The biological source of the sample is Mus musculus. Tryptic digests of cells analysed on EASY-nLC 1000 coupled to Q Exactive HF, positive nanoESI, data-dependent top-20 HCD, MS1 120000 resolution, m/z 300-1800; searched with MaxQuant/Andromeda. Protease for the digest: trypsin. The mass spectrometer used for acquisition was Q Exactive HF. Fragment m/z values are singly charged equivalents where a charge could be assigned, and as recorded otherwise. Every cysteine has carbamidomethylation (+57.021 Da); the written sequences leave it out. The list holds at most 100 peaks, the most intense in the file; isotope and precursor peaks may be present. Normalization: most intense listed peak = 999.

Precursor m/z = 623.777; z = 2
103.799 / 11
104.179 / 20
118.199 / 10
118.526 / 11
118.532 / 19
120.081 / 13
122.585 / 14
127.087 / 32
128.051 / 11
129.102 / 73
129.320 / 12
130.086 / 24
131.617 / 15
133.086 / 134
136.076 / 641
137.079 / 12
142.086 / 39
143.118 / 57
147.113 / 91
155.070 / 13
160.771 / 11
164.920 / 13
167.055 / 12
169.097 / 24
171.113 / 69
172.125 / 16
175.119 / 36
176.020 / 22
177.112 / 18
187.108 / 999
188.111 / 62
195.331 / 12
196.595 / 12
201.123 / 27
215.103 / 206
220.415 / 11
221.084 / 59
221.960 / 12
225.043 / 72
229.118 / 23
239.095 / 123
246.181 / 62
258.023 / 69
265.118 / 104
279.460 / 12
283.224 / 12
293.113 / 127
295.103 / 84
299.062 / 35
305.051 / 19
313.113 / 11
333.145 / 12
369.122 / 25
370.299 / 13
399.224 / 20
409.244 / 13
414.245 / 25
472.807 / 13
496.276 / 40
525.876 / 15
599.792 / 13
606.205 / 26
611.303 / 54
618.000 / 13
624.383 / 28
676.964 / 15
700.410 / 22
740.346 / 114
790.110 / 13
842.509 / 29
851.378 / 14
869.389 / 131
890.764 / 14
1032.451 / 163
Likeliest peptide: DVYEEDSYVK, firm, 99%
PTMs: none
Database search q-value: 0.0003
Source protein: Proto-oncogene tyrosine-protein kinase receptor Ret (Ret, P35546)
Residues: 899-908
Organism: Mus musculus
Measured neutral mass: 1245.539 Da
Order not fixed by the main ion series: D1-V2
Identified fragments:
  187.108 a2
  136.076 imm(Y)
  215.103 b2
  1032.451 y8
  869.389 y7
  293.113 internal-YE
  740.346 y6
  265.118 internal-YE-CO
  147.113 y1
  129.102 y1-H2O
  188.111 a2 M+1
  246.181 y2
  611.303 y5
  496.276 y4
  130.086 y1-NH3
  851.378 y7-H2O
  409.244 y3
  137.079 imm(Y) M+1